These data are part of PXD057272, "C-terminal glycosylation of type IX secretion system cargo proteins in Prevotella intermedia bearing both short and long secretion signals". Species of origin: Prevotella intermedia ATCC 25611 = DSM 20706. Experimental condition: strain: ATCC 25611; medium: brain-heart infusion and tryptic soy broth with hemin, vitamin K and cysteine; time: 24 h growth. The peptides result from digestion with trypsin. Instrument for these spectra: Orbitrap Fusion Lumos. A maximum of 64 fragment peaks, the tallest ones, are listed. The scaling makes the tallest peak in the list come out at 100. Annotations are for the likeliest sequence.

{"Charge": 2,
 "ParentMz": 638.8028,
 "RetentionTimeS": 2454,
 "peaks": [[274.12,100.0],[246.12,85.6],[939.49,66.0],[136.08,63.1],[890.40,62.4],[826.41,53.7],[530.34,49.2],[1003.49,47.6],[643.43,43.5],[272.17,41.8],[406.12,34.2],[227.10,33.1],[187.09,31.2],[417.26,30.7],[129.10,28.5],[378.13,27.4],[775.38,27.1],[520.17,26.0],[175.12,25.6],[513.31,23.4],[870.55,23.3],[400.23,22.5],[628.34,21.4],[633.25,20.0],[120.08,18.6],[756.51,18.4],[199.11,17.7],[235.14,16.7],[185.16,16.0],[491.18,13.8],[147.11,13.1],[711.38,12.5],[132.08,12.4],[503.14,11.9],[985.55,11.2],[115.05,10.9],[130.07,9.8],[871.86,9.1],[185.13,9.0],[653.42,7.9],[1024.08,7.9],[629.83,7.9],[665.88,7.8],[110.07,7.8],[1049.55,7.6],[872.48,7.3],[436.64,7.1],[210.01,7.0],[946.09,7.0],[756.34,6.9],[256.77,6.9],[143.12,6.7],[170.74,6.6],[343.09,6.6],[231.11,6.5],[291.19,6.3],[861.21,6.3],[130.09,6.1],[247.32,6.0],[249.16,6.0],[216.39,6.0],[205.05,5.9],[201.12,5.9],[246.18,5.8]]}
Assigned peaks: 274.12 -> b2, 246.12 -> a2, 939.49 -> y8-CH4SO, 890.40 -> y7, 826.41 -> y7-CH4SO, 1003.49 -> y8, 272.17 -> y2, 775.38 -> y6, 175.12 -> y1, 513.31 -> y4, 400.23 -> y3, 628.34 -> y5, 491.18 -> int. LDM(ox)D, 711.38 -> y6-CH4SO
ID: SWLDM(ox)DLQPR (near certain, 99%)
Calculated mass: 1275.5918 Da
Mass error: -0.6 ppm
Share of listed intensity explained: 44%
Cleavages seen: 8 of 9
Source protein: Methionine--tRNA ligase (metG, A0A2M8TIC0)
Position in protein: 225-234
Protein's organism: Prevotella intermedia